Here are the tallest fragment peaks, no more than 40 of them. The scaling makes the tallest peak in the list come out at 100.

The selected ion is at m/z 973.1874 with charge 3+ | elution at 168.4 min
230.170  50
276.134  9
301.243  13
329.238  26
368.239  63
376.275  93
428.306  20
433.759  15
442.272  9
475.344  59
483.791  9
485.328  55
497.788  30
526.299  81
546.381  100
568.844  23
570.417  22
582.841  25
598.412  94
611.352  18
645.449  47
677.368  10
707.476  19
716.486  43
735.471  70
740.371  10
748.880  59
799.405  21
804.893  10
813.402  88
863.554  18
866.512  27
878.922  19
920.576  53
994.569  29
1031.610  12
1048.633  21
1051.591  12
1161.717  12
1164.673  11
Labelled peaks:
- y1 +K(+229.16), 376.275
- y2 +V, 475.344
- y3 +A, 546.381
- y4 +V, 645.449
- y5 +A, 716.486
- y6 +F, 863.554
- y7 +G, 920.576
- y8 +Q, 1048.633
- y9 +L, 1161.717
- b1 +(+229.16)-V, 329.238
- b2 +V, 428.306
- b3 +G, 485.328
- b4 +I, 598.412
- b5 +H, 735.471
- b5++, 368.239
- b6 +M, 866.512
- b6++, 433.759
- b7 +Q, 994.569
- b7++, 497.788
- b8 +G, 1051.591
- b8++, 526.299
- b9 +L, 1164.673
- b9++, 582.841
- b10++ +G, 611.352
- b12++ +C(+57.02)D, 748.880
- b13++ +E, 813.402
- b14++ +M, 878.922
- y8-NH3, 1031.610
- b12-NH3++, 740.371
- b13-NH3++, 804.893
- a1, 301.243
- a4, 570.417
- a5, 707.476
- int. GFA, 276.134
- intact tag, 230.170
Possible sequences:
  (+229.16)-VVGIHMQGLGC(+57.02)DEMLQGFAVAVK(+229.16), firm, 99%
Modified residues: a TMT 6/10/11-plex tag on the N-terminus, carbamidomethylation on C11 and a TMT 6/10/11-plex tag on K23; Formula: C123[13C]8H215N31[15N]2O35S3; Theoretical neutral mass: 2916.5430 Da; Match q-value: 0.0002; From protein: Glutathione reductase, mitochondrial (GSR, P00390); Residues: 474-496; Neutral mass: 2916.540 Da; Order not shown by the fragments: C11-D12

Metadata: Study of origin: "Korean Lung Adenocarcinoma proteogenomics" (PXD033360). The origin of the sample is Homo sapiens. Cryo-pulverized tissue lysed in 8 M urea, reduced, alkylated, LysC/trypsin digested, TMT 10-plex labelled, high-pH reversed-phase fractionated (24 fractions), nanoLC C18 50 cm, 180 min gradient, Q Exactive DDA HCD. Recorded for this sample: material: lung tissue; clinical group: never-smoker lung adenocarcinoma without EGFR or ALK alteration; extract: tryptic peptides, high-pH reversed-phase fraction, global proteome; fraction: 17. The peptides come from proteins digested with trypsin. How were the spectra acquired? On Q Exactive, using HCD.